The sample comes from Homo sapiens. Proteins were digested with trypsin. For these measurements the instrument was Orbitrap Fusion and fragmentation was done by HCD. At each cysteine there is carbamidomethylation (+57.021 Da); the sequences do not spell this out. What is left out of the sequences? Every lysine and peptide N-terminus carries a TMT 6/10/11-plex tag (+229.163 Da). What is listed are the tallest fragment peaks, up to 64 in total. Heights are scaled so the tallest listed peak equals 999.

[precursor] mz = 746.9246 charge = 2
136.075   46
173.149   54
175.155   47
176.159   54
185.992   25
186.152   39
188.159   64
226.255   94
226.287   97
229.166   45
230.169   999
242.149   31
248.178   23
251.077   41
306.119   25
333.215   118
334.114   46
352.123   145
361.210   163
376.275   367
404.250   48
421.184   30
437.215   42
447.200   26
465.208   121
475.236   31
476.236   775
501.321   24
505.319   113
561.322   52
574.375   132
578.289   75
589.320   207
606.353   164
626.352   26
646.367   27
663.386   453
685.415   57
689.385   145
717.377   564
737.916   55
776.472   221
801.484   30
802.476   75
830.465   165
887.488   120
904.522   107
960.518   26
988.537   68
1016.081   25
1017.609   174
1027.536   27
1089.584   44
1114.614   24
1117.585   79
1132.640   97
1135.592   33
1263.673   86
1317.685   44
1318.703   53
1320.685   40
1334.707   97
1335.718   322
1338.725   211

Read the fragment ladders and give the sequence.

Precursor m/z = 746.9246, charge = 2+, neutral mass = 1491.835 Da.

In the y series, reading runs from the C-terminus and begins at water plus a proton (19.018):
y1 376.275: +357.257 = K(+229.16)
y2 505.319: +129.044 = E
y4 663.386: +158.067 = maybe A + S, or G + T; order not shown
y5 776.472: +113.086 = L/I
y6 904.522: +128.050 = Q
y7 1017.609: +113.087 = L/I
y8 1132.640: +115.031 = D
Step from the last y ion to MH+: 360.20 = M with the terminal +229.16

b series | from N-terminus | start H+ (1.007):
b1 361.210: +360.203 = M with the terminal +229.16
b2 476.236: +115.026 = D
b3 589.320: +113.084 = L/I
b4 717.377: +128.057 = Q
b5 830.465: +113.088 = L/I
b6 887.488: +57.023 = G
b7 988.537: +101.049 = T
b8 1117.585: +129.048 = E
Whole peptide (MH+, less water) minus the last b ion: 357.25 = K(+229.16)

The peptide MDLQIGTEK is the match, with a theoretical mass of 1491.837 Da. These steps cannot tell L from I.

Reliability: confident
Fragment assignments: intact tag = 230.169 | internal LQ = 242.149 | a1 = 333.215 | b1 = 361.210 | y1 = 376.275 | b2 = 476.236 | y2 = 505.319 | a3 = 561.322 | b3 = 589.320 | y4-NH3 = 646.367 | y4 = 663.386 | a4 = 689.385 | b4 = 717.377 | parent-H2O²⁺ = 737.916 | y5 = 776.472 | b5 = 830.465 | b6 = 887.488 | y6 = 904.522 | b7 = 988.537 | y7 = 1017.609 | a8 = 1089.584 | y8-H2O = 1114.614 | b8 = 1117.585 | y8 = 1132.640